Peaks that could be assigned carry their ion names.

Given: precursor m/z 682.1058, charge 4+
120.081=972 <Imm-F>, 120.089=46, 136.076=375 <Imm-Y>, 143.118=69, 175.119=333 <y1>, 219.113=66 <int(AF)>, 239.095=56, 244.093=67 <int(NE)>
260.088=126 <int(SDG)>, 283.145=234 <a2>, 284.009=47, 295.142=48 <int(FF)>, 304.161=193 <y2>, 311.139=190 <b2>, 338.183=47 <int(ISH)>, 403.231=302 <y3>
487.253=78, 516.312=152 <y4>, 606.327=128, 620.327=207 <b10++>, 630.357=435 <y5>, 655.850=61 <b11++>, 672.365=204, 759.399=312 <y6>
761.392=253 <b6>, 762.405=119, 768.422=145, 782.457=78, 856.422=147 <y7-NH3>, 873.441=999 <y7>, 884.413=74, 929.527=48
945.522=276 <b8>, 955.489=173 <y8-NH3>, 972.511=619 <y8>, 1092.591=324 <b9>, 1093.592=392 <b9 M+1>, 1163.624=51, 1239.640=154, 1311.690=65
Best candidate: YFISHILAFFAASDGIVNENLVER (prob. 99%)
Modifications: none
Chemical formula: C127H189N31O36
Monoisotopic mass: 2724.3912 Da
Intensity explained: 84%
Source protein: Ribonucleoside-diphosphate reductase subunit M2 B (RRM2B, Q7LG56)
Organism: Homo sapiens
Observed mass: 2724.394 Da

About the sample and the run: The biological source of the sample is Homo sapiens. Proteolytic enzyme: trypsin. Fragmentation method: HCD.